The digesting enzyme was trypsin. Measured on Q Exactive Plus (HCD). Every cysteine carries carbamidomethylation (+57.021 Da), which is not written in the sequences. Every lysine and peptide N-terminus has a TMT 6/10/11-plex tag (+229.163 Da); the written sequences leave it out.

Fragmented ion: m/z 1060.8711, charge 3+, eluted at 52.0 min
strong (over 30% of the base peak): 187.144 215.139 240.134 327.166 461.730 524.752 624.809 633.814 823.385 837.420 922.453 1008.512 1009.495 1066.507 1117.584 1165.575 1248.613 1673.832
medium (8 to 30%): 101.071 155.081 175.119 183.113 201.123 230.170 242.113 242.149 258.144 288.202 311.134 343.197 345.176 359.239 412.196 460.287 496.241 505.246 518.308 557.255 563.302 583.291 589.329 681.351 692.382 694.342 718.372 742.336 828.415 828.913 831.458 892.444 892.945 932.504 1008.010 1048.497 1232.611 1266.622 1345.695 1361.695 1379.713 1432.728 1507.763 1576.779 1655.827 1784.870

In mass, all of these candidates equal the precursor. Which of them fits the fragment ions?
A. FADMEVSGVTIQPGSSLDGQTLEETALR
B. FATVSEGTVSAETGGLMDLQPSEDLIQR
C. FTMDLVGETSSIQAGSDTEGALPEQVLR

Answer: A

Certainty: secure, 99%
Explained peaks: 175.119 = y1, 288.202 = y2, 359.239 = y3, 460.287 = y4, 589.329 = y5, 718.372 = y6, 831.458 = y7, 932.504 = y8, 1117.584 = y10, 1232.611 = y11, 1345.695 = y12, 1432.728 = y13, 1576.779 = y15, 1673.832 = y16, 837.420 = y16(2+), 1008.512 = y19(2+), 563.302 = b3, 694.342 = b4, 823.385 = b5, 922.453 = b6, 1066.507 = b8, 1165.575 = b9, 1266.622 = b10, 1379.713 = b11, 1507.763 = b12, 1655.827 = y16-H2O, 828.415 = y16-H2O(2+), 828.913 = y16-NH3(2+), 1784.870 = y17-NH3, 892.444 = y17-H2O(2+), 1048.497 = b8-H2O, 1248.613 = b10-H2O, 1361.695 = b11-H2O, 155.081 = internal PG, 183.113 = internal VT-H2O, 187.144 = internal TI-CO, 201.123 = internal VT, 215.139 = internal TI, 240.134 = internal GVT-H2O, 242.113 = internal PGS, 242.149 = internal IQ, 258.144 = internal GVT, 343.197 = internal TIQ, 345.176 = internal SGVT, 557.255 = internal PGSSLD, 101.071 = Q immonium, 230.170 = tag ion, 892.945 = y17-H2O(2+) M+1